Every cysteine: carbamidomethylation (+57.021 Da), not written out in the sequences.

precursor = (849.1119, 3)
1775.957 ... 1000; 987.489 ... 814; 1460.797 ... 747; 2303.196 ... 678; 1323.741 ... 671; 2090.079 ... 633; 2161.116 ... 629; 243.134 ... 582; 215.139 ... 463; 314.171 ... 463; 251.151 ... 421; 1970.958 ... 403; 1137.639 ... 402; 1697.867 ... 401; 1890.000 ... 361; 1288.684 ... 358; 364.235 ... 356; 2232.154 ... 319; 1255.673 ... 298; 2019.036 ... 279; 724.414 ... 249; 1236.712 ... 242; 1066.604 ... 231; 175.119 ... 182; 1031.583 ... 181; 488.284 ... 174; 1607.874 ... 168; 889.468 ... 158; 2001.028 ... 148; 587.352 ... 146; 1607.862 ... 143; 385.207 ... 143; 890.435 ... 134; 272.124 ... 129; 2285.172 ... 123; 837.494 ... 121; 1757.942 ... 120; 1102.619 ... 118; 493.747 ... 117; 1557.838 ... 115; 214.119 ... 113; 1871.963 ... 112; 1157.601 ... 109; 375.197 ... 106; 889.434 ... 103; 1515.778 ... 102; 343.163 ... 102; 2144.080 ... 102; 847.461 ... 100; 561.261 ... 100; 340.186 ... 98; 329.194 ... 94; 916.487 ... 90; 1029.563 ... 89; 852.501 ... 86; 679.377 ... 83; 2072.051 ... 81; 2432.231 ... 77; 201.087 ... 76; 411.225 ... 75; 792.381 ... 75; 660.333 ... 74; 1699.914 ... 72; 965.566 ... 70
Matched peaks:
175.119  y1 +R
375.197  y3 +AE
488.284  y4 +L
587.352  y5 +V
724.414  y6 +H
837.494  y7 +L
1066.604  y9 +TQ
1137.639  y10 +A
1236.712  y11 +V
1323.741  y12 +S
1460.797  y13 +H
1607.862  y14 +F
1775.957  y16 +PA
1890.000  y17 +N
2019.036  y18 +E
2090.079  y19 +A
2161.116  y20 +A
2232.154  y21 +A
2303.196  y22 +A
2432.231  y23 +E
243.134  b2 +LE
314.171  b3 +A
385.207  b4 +A
1757.942  y16-H2O
2001.028  y18-H2O
2144.080  y20-NH3
2285.172  y22-H2O
215.139  a2
201.087  EA internal
214.119  AAA internal
251.151  LH internal
272.124  EAA internal
343.163  EAAA internal
Proposed peptide: LEAAAAENPAFHSVATQLHVLAER
How sure: 99%
Other contenders: nothing close
Modifications: none
Precursor mass error: +2.1 ppm
Share of listed intensity explained: 66%
Backbone bonds with an ion: 20 of 23
Source protein: S-adenosyl-L-methionine-dependent methyltransferase (SRIMR7_30545, A0ABY3Z8Y0)
Protein positions: 227-250
Precursor neutral mass: 2544.314 Da
Stretches of unproven order: P9-A10, T16-Q17, A22-E23

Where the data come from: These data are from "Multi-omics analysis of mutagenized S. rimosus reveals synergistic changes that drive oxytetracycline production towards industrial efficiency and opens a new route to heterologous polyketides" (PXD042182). In terms of species, the sample is from Streptomyces rimosus subsp. rimosus. Sample details: material: cells. Digestion was done with trypsin. What were the spectra measured on? Q Exactive HF. These are deconvoluted peaks, so an ion of higher charge, the precursor included, can appear at its 1+ m/z.